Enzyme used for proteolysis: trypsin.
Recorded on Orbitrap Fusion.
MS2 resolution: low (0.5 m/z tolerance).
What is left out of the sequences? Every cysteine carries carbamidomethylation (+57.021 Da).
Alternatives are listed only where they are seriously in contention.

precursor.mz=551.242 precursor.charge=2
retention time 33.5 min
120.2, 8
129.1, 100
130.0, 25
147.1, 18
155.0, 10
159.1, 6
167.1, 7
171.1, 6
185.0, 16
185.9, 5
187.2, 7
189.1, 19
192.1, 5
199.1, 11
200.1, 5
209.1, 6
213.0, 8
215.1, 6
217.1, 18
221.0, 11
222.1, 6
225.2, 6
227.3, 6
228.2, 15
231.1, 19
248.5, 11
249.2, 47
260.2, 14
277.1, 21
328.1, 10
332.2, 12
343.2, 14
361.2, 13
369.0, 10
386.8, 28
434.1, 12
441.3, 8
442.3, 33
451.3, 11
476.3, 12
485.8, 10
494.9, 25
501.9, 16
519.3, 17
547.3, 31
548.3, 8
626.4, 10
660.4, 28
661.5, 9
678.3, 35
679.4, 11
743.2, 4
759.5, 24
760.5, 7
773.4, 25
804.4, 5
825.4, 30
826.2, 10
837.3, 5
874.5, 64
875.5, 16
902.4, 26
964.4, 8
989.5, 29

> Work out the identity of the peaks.
y1 +K at 147.1; y2 +L at 260.2; y3 +T at 361.2; y4 +D at 476.3; y6 +SD at 678.3; y7 +F at 825.4; b2 +M[+15.9949]E at 277.1; y1-H2O at 129.1; y3-H2O at 343.2; y6-H2O at 660.4; a2 at 249.2; y6-H2O iso1 at 661.5; y6 iso1 at 679.4

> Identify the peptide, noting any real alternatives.
M[+15.9949]EFSDDTLK (99%)